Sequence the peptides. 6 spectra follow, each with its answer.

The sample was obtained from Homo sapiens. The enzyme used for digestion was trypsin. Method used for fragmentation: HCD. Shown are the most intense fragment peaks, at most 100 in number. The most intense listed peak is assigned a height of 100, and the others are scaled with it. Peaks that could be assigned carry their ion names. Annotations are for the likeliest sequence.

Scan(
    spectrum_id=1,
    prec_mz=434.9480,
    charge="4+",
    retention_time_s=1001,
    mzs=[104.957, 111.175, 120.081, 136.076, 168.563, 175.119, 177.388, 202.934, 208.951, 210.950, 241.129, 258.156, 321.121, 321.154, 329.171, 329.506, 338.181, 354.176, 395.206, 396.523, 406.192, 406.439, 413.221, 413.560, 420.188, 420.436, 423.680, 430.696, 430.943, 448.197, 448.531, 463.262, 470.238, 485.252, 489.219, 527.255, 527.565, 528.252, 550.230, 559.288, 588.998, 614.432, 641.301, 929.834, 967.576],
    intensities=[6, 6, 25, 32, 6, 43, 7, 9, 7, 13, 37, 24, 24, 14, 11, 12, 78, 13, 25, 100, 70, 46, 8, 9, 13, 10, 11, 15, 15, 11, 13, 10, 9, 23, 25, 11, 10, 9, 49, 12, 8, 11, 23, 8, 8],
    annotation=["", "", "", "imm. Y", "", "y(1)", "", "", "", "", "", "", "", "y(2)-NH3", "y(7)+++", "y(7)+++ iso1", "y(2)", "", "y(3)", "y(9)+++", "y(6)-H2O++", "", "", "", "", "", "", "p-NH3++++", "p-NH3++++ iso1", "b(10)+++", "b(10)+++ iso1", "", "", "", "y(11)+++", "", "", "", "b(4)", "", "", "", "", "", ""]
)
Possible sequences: {"DRYDSDRYRDGYR": 0.95}
Error: -1.9 ppm
Explained intensity: 55%
Neutral mass: 1735.763 Da
Order not shown by the fragments: D1-R2, Y3-D4, S5-D6, R7-D10

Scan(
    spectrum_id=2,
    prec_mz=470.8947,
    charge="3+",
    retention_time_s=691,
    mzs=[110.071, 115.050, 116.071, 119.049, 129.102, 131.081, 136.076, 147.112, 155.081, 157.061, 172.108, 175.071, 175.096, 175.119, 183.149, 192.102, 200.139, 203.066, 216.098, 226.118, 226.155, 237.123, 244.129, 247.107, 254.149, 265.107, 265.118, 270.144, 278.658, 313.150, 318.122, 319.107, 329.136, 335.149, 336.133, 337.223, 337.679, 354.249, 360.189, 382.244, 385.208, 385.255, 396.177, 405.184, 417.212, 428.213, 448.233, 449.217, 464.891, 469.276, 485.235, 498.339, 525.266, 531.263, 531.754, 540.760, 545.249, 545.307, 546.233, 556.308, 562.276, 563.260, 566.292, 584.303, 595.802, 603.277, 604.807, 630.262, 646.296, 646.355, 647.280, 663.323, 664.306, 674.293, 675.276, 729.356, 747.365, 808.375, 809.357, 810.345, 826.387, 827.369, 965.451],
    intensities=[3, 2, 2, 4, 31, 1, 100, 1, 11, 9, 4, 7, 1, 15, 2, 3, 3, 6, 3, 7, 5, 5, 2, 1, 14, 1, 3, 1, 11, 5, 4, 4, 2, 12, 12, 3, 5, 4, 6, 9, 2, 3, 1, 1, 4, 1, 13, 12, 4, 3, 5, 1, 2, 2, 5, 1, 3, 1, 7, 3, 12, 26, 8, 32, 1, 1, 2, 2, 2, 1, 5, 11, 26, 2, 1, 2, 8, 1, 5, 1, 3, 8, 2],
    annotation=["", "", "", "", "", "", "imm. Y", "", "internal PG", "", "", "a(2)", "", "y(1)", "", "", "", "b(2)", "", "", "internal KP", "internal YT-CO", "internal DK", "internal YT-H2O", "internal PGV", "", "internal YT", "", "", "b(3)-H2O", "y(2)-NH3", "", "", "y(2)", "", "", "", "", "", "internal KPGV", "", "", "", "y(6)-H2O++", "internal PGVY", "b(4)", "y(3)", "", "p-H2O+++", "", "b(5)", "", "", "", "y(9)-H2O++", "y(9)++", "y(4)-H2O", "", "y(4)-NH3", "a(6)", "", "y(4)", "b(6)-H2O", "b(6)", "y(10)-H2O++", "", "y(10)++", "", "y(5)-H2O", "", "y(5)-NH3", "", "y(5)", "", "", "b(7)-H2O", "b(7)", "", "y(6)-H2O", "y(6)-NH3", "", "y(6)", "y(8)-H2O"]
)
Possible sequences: {"SDKPGVYTN[Deamidated]IC[Carbamidomethyl]R": 0.99}
Error: +1.0 ppm
Explained intensity: 67%
Neutral mass: 1409.662 Da
Order not shown by the fragments: S1-D2

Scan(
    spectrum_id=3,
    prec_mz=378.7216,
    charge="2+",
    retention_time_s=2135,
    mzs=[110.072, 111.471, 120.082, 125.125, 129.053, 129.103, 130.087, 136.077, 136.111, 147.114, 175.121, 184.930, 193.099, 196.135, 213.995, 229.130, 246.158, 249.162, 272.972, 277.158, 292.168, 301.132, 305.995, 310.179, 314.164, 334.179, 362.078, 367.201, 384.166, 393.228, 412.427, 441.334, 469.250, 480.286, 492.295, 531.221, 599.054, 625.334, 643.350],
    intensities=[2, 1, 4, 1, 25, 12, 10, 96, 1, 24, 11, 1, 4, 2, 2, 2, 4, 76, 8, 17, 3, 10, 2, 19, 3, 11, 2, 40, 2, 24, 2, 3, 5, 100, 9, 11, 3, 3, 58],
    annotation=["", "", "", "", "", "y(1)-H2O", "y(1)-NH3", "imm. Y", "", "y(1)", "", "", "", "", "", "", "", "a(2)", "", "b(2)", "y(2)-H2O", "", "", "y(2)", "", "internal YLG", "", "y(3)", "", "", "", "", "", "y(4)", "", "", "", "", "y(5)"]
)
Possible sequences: {"LYLGYK": 0.99}
Error: +9.1 ppm
Explained intensity: 76%
Neutral mass: 755.429 Da
Order not shown by the fragments: none

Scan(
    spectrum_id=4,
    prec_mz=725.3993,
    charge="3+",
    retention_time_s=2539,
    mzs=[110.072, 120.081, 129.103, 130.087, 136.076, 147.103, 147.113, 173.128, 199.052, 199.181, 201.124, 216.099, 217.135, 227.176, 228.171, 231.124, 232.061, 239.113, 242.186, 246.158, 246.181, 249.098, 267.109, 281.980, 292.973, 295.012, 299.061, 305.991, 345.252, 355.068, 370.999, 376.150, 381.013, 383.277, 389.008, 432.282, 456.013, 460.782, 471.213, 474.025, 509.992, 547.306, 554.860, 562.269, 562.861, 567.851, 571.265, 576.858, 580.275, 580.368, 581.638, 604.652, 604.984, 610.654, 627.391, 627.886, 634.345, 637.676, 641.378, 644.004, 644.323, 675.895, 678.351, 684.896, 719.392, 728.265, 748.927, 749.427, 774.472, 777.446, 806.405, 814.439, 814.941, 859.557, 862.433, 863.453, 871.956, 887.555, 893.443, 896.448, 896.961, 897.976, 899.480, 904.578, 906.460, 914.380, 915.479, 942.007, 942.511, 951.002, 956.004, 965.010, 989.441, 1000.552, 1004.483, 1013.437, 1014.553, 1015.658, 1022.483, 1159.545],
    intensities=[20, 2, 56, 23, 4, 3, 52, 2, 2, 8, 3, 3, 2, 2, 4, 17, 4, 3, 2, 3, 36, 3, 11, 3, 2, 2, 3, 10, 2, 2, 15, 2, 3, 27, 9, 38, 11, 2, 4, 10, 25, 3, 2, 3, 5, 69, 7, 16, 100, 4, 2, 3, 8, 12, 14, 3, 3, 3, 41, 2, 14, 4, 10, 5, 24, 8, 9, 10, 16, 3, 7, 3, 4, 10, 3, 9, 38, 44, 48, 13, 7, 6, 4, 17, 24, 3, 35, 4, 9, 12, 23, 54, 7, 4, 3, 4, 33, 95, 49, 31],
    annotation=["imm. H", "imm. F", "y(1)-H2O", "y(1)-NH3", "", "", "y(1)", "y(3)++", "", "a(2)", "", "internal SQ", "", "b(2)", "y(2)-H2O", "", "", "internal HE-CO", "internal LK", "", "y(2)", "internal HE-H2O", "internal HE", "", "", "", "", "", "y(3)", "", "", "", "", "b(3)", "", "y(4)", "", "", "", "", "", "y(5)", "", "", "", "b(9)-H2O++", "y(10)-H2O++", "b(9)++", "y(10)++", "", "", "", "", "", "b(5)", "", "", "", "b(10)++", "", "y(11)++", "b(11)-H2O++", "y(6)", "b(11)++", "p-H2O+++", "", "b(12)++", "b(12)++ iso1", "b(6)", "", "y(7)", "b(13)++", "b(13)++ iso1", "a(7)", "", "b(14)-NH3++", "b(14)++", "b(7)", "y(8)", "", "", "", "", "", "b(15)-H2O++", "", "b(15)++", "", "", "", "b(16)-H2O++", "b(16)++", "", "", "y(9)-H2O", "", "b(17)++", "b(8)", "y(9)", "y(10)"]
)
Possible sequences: {"IIRPFFLKHESQMDSVVK": 0.99}
Error: +2.0 ppm
Explained intensity: 79%
Neutral mass: 2173.176 Da
Order not shown by the fragments: P4-F5

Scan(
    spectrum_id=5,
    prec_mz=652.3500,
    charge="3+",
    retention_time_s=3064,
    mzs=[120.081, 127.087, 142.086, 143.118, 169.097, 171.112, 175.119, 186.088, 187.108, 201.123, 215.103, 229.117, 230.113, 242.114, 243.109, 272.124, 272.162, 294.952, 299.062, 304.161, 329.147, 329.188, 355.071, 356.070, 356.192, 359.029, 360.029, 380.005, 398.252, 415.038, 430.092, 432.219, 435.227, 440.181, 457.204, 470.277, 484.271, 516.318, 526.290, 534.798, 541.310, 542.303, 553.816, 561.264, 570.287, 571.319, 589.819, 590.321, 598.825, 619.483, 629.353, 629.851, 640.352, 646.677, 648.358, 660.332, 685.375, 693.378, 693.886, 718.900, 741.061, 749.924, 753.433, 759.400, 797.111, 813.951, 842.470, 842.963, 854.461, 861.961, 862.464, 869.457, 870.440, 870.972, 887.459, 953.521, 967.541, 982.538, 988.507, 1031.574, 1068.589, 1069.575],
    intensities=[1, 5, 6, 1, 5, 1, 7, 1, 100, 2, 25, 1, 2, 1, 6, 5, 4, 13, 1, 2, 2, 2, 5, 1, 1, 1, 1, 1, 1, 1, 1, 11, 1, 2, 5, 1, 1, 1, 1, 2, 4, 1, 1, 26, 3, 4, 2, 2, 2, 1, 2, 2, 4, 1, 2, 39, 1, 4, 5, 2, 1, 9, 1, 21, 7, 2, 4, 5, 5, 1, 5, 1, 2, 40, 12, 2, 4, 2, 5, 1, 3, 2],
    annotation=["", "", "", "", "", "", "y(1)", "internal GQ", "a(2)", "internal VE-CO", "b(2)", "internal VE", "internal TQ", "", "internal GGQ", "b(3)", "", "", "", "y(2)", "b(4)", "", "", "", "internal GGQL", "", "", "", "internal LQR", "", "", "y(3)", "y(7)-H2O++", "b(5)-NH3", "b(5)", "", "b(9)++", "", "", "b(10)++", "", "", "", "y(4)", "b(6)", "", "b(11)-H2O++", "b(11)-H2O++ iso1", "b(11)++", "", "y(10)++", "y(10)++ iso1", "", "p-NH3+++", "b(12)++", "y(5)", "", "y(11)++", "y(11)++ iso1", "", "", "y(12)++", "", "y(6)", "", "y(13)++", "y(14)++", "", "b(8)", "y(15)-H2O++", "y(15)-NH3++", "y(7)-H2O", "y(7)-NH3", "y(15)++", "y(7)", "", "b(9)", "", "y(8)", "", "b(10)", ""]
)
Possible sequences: {"DVGGQLQRLTQVVEQER": 0.99}
Error: +2.5 ppm
Explained intensity: 80%
Neutral mass: 1954.028 Da
Order not shown by the fragments: D1-V2

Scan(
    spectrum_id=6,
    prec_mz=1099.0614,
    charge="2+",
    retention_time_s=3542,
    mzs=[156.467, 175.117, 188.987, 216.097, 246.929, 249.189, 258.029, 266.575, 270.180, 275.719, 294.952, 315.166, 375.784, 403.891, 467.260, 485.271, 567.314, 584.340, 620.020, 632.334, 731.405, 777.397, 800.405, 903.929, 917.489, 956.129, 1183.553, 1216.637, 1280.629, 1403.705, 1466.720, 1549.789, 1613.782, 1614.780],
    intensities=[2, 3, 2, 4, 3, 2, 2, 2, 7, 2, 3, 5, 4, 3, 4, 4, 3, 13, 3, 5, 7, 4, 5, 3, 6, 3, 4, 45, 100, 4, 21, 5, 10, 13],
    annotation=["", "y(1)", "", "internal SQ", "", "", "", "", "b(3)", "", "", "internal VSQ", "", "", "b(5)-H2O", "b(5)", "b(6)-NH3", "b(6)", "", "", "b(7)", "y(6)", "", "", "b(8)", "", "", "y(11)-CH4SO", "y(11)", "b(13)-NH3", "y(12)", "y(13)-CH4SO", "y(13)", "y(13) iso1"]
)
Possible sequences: {"GLVSQVFWPGTFTQEVM[Oxidation]VR": 0.90}
Error: +2.0 ppm
Explained intensity: 84%
Neutral mass: 2196.108 Da
Order not shown by the fragments: G1-V3, S4-Q5, P9-T13, Q14-V18